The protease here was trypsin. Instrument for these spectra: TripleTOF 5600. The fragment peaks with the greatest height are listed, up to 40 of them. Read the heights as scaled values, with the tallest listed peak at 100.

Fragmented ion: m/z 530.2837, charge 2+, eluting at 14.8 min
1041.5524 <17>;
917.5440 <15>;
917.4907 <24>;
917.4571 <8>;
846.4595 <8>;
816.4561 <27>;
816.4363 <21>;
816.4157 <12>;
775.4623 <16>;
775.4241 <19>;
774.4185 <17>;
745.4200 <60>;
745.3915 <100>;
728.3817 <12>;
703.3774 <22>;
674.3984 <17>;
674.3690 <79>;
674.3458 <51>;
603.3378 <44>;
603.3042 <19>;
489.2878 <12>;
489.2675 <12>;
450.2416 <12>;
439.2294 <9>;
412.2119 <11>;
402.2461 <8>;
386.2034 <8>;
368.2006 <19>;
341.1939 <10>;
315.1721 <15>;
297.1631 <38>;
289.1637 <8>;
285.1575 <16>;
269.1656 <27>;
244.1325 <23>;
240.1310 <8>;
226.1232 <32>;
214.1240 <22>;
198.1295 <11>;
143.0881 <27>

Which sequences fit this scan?
AATAAANSLNR (near certain, 99%)

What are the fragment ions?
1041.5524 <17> [?];
917.5440 <15> [?];
917.4907 <24> [y9];
917.4571 <8> [?];
846.4595 <8> [?];
816.4561 <27> [?];
816.4363 <21> [y8];
816.4157 <12> [?];
775.4623 <16> [?];
775.4241 <19> [?];
774.4185 <17> [?];
745.4200 <60> [?];
745.3915 <100> [y7];
728.3817 <12> [y7-NH3];
703.3774 <22> [?];
674.3984 <17> [?];
674.3690 <79> [y6];
674.3458 <51> [?];
603.3378 <44> [?];
603.3042 <19> [y5];
489.2878 <12> [y4];
489.2675 <12> [?];
450.2416 <12> [y9-H2O++];
439.2294 <9> [b6-H2O];
412.2119 <11> [?];
402.2461 <8> [y3];
386.2034 <8> [b5];
368.2006 <19> [b5-H2O];
341.1939 <10> [?];
315.1721 <15> [b4];
297.1631 <38> [b4-H2O];
289.1637 <8> [y2];
285.1575 <16> [?];
269.1656 <27> [?];
244.1325 <23> [b3];
240.1310 <8> [?];
226.1232 <32> [b3-H2O];
214.1240 <22> [int AAA];
198.1295 <11> [?];
143.0881 <27> [b2]

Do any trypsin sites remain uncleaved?
No site was missed.

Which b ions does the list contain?
b2, b3, b4 and b5.

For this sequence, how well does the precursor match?
m/z calculated: 530.2807. Resulting error: +5.6 ppm.